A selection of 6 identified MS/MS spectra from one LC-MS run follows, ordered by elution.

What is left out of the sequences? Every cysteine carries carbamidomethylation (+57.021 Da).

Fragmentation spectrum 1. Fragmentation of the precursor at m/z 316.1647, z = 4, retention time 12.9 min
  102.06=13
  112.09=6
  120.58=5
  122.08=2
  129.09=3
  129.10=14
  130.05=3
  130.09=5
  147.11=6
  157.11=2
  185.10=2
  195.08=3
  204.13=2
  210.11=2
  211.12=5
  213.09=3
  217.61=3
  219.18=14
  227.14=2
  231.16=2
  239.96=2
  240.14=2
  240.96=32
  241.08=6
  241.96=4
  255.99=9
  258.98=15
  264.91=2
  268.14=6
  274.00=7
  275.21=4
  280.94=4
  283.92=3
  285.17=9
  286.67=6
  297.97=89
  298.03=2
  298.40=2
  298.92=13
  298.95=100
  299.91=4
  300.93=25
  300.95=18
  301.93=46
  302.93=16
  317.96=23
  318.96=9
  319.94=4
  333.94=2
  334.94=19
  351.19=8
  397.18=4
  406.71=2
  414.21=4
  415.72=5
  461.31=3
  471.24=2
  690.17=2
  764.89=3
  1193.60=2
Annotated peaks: 147.11: y1 | 275.21: y2 | 461.31: y4 | 231.16: y4^2 | 285.17: b2 | 414.21: b3 | 129.10: y1-H2O | 130.09: y1-NH3 | 286.67: y5-H2O^2 | 351.19: y6-H2O^2 | 415.72: y7-H2O^2 | 268.14: b2-NH3 | 397.18: b3-NH3 | 102.06: Imm-E | 112.09: Imm-R-NH3
Candidate peptides:
- RQEEEESVKK: high
Modified residues: none
Chemical formula: C51H88N16O21
Calculated monoisotopic mass: 1260.6310 Da
Taxon: Homo sapiens
Measured neutral mass: 1260.630 Da

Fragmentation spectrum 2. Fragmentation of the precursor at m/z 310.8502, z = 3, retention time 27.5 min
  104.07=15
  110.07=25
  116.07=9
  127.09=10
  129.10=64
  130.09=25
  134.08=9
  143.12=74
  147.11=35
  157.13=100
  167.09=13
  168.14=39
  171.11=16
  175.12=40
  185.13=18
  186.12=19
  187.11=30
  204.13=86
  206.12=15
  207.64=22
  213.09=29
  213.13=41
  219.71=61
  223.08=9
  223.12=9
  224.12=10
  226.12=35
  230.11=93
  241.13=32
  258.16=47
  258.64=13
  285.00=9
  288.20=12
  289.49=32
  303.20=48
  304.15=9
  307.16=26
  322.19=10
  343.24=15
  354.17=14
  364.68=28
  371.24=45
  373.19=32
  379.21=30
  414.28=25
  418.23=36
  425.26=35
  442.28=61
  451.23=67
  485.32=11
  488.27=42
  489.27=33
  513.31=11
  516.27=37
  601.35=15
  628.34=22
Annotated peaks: 147.11: y1 | 204.13: y2 | 303.20: y3 | 418.23: y4 | 489.27: y5 | 258.16: b2 | 371.24: b3 | 186.12: b3^2 | 442.28: b4 | 513.31: b5 | 628.34: b6 | 129.10: y1-H2O | 130.09: y1-NH3 | 187.11: y2-NH3 | 241.13: b2-NH3 | 343.24: a3 | 414.28: a4 | 485.32: a5
Candidate peptides:
- TRLAADVGK: very high
Modified residues: none
Chemical formula: C39H71N13O13
Calculated monoisotopic mass: 929.5294 Da
Measured neutral mass: 929.529 Da

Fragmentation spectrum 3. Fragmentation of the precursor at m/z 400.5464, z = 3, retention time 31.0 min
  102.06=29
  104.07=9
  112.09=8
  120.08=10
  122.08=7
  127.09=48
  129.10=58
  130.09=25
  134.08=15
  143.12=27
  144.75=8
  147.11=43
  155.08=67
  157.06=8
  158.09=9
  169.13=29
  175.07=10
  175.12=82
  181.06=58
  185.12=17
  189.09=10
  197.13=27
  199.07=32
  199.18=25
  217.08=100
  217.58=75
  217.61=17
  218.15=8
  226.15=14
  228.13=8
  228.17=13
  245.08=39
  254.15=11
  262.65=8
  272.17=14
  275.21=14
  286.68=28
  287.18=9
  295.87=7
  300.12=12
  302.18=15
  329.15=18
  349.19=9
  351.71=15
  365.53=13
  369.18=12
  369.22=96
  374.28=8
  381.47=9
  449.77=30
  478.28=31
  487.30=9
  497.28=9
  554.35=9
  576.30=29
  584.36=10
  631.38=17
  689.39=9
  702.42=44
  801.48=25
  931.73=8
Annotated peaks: 147.11: y1 | 275.21: y2 | 374.28: y3 | 631.38: y5 | 702.42: y6 | 351.71: y6^2 | 801.48: y7 | 449.77: y8^2 | 478.28: y9^2 | 245.08: b2 | 129.10: y1-H2O | 130.09: y1-NH3 | 217.08: a2 | 254.15: internal GPV | 329.15: internal AEQ | 102.06: Imm-E
Candidate peptides:
- DEGPVAEQVKK: very high
Modified residues: none
Chemical formula: C51H86N14O19
Calculated monoisotopic mass: 1198.6194 Da
Taxon: Homo sapiens
Measured neutral mass: 1198.617 Da

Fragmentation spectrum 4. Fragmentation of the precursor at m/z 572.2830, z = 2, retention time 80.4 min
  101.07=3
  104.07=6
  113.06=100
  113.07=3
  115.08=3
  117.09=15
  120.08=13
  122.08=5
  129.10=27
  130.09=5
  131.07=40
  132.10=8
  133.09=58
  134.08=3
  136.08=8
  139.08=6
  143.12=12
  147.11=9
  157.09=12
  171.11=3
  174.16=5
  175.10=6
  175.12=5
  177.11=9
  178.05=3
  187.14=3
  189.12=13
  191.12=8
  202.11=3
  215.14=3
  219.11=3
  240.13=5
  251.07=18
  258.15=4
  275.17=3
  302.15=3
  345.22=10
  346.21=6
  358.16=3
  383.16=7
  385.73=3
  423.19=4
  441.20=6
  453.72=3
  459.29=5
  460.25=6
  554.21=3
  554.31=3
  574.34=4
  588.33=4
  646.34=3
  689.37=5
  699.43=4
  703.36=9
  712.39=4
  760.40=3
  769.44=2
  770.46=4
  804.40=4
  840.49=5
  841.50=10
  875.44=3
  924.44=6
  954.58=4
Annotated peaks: 147.11: y1 | 275.17: y2 | 346.21: y3 | 459.29: y4 | 588.33: y5 | 703.36: y6 | 804.40: y7 | 441.20: b4 | 129.10: y1-H2O | 130.09: y1-NH3 | 258.15: y2-NH3 | 423.19: b4-H2O | 101.07: Imm-Q
Candidate peptides:
- (pyro)-QDLTDELAQK: high
Modified residues: cyclisation to pyroglutamate on the N-terminus
Chemical formula: C48H78N12O20
Calculated monoisotopic mass: 1142.5455 Da
Taxon: Homo sapiens
Measured neutral mass: 1142.551 Da

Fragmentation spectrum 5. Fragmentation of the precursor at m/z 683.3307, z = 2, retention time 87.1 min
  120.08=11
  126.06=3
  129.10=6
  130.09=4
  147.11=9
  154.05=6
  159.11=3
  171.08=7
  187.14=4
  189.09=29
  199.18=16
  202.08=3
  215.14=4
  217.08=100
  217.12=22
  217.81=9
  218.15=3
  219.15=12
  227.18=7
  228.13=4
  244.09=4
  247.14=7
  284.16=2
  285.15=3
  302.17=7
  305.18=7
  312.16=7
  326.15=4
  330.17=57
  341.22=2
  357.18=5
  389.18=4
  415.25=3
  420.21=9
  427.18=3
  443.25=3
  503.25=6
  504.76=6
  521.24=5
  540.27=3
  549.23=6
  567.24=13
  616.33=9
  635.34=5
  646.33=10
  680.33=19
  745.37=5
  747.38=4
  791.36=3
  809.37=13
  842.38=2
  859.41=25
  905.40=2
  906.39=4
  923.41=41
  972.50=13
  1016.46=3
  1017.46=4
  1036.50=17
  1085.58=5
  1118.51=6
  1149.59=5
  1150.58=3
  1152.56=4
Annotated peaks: 147.11: y1 | 218.15: y2 | 305.18: y3 | 420.21: y4 | 567.24: y5 | 680.33: y6 | 809.37: y7 | 923.41: y8 | 1036.50: y9 | 1149.59: y10 | 217.08: b2 | 330.17: b3 | 443.25: b4 | 129.10: y1-H2O | 130.09: y1-NH3 | 503.25: y5-CH4SO | 549.23: y5-H2O | 616.33: y6-CH4SO | 745.37: y7-CH4SO | 791.36: y7-H2O | 859.41: y8-CH4SO | 905.40: y8-H2O | 906.39: y8-NH3 | 972.50: y9-CH4SO | 1085.58: y10-CH4SO | 312.16: b3-H2O | 540.27: b5-NH3 | 189.09: a2 | 302.17: a3 | 415.25: a4 | 199.18: internal LL-CO | 227.18: internal LL | 228.13: internal LN | 244.09: internal NE | 341.22: internal LLN | 357.18: internal LNE
Candidate peptides:
- SELLNELM(ox)DSAK: very high
Modified residues: oxidation on M8
Chemical formula: C56H96N14O23S
Calculated monoisotopic mass: 1364.6493 Da
Taxon: Homo sapiens
Measured neutral mass: 1364.647 Da

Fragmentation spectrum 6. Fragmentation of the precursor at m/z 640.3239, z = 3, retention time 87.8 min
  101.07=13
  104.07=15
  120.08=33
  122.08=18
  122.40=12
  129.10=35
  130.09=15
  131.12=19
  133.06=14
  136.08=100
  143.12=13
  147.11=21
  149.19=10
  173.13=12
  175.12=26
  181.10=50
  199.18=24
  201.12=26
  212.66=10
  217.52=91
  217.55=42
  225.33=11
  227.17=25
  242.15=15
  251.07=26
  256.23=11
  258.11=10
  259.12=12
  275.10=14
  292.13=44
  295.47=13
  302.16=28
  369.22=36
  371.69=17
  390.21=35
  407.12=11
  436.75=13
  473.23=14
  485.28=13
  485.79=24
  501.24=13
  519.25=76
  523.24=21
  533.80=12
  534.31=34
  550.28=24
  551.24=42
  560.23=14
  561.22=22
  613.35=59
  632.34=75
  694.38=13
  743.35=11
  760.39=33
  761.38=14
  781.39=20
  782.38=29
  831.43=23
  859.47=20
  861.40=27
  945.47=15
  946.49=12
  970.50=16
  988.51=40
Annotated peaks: 175.12: y1 | 390.21: y3 | 519.25: y4 | 760.39: y6 | 831.43: y7 | 945.47: y8 | 227.17: b2 | 861.40: b8 | 501.24: y4-H2O | 371.69: y6-H2O^2 | 199.18: a2 | 407.12: internal DM(ox)GS | 101.07: Imm-Q
Candidate peptides:
- LLLDM(ox)GSDINAQIETNR: very high
Modified residues: oxidation on M5
Chemical formula: C79H135N23O30S
Calculated monoisotopic mass: 1917.9466 Da
Measured neutral mass: 1917.950 Da

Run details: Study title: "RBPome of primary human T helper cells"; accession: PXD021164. The sample comes from Homo sapiens. Conditions of this sample: material: induced regulatory CD4+ T cells; treatment: UV crosslinking; extract: oligo-dT RNA interactome capture eluate, RNase treated. Digestion enzyme: trypsin. Instrument: Q Exactive HF; fragmentation: HCD.